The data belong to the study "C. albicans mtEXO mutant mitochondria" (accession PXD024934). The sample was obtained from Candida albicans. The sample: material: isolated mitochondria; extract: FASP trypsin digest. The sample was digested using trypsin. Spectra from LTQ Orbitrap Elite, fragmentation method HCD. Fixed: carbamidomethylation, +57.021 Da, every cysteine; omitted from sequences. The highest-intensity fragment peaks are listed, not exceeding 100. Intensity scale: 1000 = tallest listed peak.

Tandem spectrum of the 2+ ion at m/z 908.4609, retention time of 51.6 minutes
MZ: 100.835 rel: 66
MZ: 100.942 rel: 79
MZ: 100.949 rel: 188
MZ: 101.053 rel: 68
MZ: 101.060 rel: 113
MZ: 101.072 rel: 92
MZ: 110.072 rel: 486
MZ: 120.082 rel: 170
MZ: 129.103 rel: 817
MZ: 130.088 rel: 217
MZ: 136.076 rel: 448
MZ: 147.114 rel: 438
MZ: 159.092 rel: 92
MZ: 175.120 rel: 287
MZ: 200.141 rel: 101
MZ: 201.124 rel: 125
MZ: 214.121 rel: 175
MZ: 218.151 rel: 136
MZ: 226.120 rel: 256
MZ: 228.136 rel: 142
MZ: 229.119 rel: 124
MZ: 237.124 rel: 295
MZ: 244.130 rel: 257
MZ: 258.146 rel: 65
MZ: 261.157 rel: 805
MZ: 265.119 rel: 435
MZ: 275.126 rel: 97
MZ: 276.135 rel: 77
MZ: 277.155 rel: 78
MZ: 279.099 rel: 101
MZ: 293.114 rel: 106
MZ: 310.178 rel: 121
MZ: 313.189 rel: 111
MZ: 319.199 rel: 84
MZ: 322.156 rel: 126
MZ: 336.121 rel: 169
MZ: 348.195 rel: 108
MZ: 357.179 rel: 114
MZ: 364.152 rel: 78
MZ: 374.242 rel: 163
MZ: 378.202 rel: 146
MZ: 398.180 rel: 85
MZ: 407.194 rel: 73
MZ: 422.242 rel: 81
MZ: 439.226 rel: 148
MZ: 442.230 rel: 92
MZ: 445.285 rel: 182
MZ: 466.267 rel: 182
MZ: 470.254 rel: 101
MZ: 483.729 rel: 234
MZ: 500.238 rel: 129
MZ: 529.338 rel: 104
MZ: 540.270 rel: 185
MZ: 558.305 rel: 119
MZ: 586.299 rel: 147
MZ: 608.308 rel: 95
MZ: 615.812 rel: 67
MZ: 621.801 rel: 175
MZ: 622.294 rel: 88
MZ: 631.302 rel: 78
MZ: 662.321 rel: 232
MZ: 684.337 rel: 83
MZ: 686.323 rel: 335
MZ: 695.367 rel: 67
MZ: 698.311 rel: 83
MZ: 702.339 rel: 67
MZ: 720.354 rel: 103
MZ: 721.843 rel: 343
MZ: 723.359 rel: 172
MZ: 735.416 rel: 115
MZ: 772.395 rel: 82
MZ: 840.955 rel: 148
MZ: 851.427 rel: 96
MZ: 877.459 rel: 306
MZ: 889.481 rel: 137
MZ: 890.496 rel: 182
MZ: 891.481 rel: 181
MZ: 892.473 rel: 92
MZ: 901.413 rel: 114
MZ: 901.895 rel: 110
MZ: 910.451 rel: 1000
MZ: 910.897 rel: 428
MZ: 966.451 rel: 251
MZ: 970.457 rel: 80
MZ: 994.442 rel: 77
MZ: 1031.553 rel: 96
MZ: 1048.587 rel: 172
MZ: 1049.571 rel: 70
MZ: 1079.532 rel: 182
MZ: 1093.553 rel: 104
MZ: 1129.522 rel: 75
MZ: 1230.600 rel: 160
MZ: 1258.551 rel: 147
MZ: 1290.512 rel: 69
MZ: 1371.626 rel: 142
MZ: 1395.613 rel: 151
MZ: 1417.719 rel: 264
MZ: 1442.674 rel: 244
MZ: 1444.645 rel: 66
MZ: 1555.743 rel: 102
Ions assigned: 101.072 is immonium Q; 110.072 is immonium H; 129.103 is y1-H2O; 130.088 is y1-NH3; 136.076 is immonium Y; 147.114 is y1; 200.141 is internal IN-CO; 201.124 is internal DI-CO; 228.136 is internal IN; 229.119 is internal DI; 237.124 is a2; 244.130 is y2-NH3; 261.157 is y2; 265.119 is b2; 275.126 is internal HH; 277.155 is internal YI; 293.114 is internal YE; 348.195 is internal YIA; 357.179 is internal QDI; 364.152 is internal YEA; 374.242 is y3; 378.202 is b3; 445.285 is y4; 483.729 is b8++; 540.270 is b9++; 558.305 is a5; 586.299 is b5; 615.812 is y10++; 621.801 is b10++; 684.337 is y11++; 686.323 is b11++; 695.367 is a6; 720.354 is y6-NH3; 721.843 is b12++; 723.359 is b6; 851.427 is b7; 966.451 is b8; 1079.532 is b9; 1093.553 is y9; 1230.600 is y10; 1371.626 is b11; 1442.674 is b12; 1555.743 is b13
Possible sequences:
  TYIAHHQDIYEAINK: 99%
Molecular formula: C82H122N22O25; Calculated monoisotopic mass: 1814.8951 Da; Bonds covered: 13 of 14; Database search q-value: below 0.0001; From protein: Ecm29p (ECM29, A0A1D8PKU7); Residues: 1624-1638; Taxon: Candida albicans